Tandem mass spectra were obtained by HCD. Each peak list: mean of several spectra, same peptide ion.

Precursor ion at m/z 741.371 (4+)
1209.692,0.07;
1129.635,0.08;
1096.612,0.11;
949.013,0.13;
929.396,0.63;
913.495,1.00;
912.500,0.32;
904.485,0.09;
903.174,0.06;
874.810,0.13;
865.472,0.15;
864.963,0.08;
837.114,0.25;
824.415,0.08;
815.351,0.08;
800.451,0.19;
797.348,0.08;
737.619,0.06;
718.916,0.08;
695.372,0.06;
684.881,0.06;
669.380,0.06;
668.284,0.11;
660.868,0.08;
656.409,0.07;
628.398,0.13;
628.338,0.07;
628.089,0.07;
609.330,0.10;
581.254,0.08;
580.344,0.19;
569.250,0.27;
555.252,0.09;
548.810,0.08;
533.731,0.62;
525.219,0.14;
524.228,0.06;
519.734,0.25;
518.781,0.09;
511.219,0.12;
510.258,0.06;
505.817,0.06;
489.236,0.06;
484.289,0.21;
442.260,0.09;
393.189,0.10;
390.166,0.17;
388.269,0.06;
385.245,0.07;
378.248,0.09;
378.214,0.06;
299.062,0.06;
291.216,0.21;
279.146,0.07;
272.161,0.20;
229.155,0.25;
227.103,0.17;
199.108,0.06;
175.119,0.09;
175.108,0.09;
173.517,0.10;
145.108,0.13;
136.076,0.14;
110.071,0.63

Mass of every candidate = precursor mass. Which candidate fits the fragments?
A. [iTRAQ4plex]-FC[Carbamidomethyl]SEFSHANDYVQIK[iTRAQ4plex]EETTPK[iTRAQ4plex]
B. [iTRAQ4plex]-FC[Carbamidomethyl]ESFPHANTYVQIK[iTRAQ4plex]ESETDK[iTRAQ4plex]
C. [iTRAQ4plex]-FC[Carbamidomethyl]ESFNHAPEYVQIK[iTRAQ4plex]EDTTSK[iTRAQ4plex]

Choice C ([iTRAQ4plex]-FC[Carbamidomethyl]ESFNHAPEYVQIK[iTRAQ4plex]EDTTSK[iTRAQ4plex]).

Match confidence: 99%
Marked peaks: y1 at 291.216, y2 at 378.248, y4 at 580.344, y5 at 695.372, y6 at 824.415, y7 at 1096.612, y7^2+ at 548.810, y8 at 1209.692, y9^2+ at 669.380, y10^2+ at 718.916, y11^2+ at 800.451, y12^2+ at 864.963, y13^2+ at 913.495, y13^3+ at 609.330, y14^2+ at 949.013, b3 at 581.254, b4 at 668.284, b5 at 815.351, b6 at 929.396, b7^2+ at 533.731, b8^2+ at 569.250, y9-17^2+ at 660.868, y13-18^2+ at 904.485, b5-18 at 797.348, b7-17^2+ at 525.219, PE-28 internal at 199.108, PE internal at 227.103, PEY internal at 390.166, PEYV internal at 489.236, immonium H at 110.071, immonium Y at 136.076, tag ion at 145.108, y12^2+ iso1 at 865.472